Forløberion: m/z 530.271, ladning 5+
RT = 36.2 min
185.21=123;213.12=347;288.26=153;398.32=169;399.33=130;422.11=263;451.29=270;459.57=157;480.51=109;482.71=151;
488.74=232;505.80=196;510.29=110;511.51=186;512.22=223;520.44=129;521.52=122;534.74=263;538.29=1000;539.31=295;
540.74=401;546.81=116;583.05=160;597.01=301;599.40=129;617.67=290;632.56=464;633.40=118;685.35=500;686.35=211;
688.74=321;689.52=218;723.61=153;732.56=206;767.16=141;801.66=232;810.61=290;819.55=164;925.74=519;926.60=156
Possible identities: {"ERSLLHGDFHALSSSPDLFSYIR": 0.99}
Backbone bonds with an ion: 11 of 22 | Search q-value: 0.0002 | Source protein: Amino acid transporter heavy chain SLC3A2 (Slc3a2, P10852) | Measured neutral mass: 2646.319 Da
Assigned peaks: 288.26: y2, 451.29: y3, 538.29: y4, 685.35: y5, 505.80: y8^2, 599.40: b5, 597.01: b10^2, 632.56: b11^2, 422.11: b11^3, 688.74: b12^2, 732.56: b13^2, 488.74: b13^3, 819.55: b15^2, 546.81: b15^3, 925.74: b17^2, 723.61: b13-18^2, 810.61: b15-18^2, 539.31: y4 M+1, 686.35: y5 M+1

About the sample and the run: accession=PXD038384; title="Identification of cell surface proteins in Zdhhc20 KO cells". Taxon: Mus musculus. Conditions of this sample: material: pancreatic cancer cells; genotype: wild type (parental); extract: cell surface biotinylation enrichment. The protease here was trypsin. The instrument in this experiment was Orbitrap Fusion Lumos; ions were fragmented by HCD. Fragments were measured at unit resolution, so match them within 0.5 m/z.